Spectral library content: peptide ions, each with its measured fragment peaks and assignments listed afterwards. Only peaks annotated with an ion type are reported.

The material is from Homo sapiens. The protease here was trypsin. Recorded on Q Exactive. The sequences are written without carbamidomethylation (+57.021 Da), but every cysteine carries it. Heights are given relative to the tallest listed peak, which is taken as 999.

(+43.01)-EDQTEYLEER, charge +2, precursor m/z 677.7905
(136.0752, 152) (immonium Y)
(145.0605, 323) (a1)
(158.0919, 75) (y1-NH3)
(173.0555, 685) (b1)
(175.1187, 398) (y1)
(213.0865, 88) (internal TE-H2O)
(231.0966, 37) (internal TE)
(244.0920, 237) (internal DQ)
(270.0716, 34) (b2-H2O)
(288.0817, 154) (b2)
(304.1606, 613) (y2)
(327.1281, 116) (internal DQT-H2O)
(345.1411, 29) (internal DQT)
(394.1618, 30) (internal TEY)
(416.1378, 31) (b3)
(433.2032, 369) (y3)
(499.1758, 159) (b4-H2O)
(546.2877, 464) (y4)
(628.2196, 90) (b5-H2O)
(709.3497, 877) (y5)
(820.3823, 155) (y6-H2O)
(838.3926, 711) (y6)
(939.4401, 999) (y7)
(1182.5210, 429) (y9)
Probability: 90%

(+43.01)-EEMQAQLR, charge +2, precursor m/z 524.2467
(145.0596, 522) (a1)
(173.0542, 926) (b1)
(175.1187, 999) (y1)
(288.2016, 153) (y2)
(302.0976, 124) (b2)
(416.2621, 116) (y3)
(487.2979, 793) (y4)
(615.3528, 710) (y5)
(746.3989, 917) (y6)
(760.2861, 630) (b6)
(875.4324, 797) (y7)
Probability: 90%